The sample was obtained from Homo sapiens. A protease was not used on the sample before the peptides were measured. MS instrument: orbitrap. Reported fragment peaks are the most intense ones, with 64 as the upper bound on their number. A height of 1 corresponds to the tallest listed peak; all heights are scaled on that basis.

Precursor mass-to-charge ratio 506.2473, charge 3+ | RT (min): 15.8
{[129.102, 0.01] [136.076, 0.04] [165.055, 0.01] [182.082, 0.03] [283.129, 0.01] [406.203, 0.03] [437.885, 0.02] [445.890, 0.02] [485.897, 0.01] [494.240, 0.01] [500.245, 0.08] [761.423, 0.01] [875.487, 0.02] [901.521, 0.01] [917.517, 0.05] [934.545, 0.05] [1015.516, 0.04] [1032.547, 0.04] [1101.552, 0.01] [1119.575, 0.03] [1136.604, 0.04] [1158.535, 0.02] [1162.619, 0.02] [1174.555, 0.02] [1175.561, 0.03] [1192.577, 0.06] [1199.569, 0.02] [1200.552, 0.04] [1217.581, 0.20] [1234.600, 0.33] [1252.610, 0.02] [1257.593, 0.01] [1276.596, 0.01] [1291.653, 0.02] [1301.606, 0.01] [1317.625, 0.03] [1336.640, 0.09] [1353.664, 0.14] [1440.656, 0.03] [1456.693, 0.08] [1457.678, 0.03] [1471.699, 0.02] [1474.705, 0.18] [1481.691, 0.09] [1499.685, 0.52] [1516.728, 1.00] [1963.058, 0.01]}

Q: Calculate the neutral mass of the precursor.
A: By the relation M = (m/z − 1.00728) × 3, M is 1515.720 Da.

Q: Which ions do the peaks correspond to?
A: imm(Y) at 136.08; y(1) at 182.08; y(2) at 283.13; p-H2O^3+ at 500.25; b(5) at 761.42; b(6) at 917.52; b(7)-NH3 at 1015.52; b(7) at 1032.55; b(8) at 1119.58; b(9)-NH3 at 1217.58; b(9) at 1234.60; b(10)-H2O at 1317.63; p at 1516.73

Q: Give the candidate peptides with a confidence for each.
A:
1. RYRERRDSDTY [high]

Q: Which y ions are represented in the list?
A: y1 and y2.

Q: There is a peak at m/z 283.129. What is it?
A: The ion y(2) accounts for m/z 283.129: the last 2 residues (TY), charge 1+.